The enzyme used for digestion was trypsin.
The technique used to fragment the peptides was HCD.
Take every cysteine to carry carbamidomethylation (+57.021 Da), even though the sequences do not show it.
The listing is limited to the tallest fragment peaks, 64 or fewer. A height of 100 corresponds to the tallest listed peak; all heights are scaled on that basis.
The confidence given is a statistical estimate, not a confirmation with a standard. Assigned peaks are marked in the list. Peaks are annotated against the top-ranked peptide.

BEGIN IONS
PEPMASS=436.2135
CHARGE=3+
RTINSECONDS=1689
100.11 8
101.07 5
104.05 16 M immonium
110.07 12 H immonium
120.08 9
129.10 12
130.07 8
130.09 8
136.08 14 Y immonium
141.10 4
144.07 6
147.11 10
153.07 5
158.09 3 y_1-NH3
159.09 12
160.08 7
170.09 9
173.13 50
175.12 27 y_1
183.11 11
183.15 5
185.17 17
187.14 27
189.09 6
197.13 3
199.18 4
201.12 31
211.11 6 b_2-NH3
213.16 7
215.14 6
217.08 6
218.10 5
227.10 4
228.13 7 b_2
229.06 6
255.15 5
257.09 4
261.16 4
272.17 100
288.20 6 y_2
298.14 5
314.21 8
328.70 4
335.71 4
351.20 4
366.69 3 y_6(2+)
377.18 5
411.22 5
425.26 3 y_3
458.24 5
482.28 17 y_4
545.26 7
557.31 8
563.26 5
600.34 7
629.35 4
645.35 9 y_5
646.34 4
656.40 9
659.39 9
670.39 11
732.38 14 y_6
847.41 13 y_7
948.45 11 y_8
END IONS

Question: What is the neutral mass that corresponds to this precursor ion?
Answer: 1305.619 Da, which is the difference m/z − 1.00728 multiplied by 3.

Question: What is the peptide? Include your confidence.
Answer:
1) LNMTDSYGHIR (confidence 99%)
Another precursor seems to contribute: SLLVADPR (2+, m/z 435.76): b_2 201.12, y_2 272.17, b_3 314.21, y_4 458.24, y_5 557.31, y_6 670.39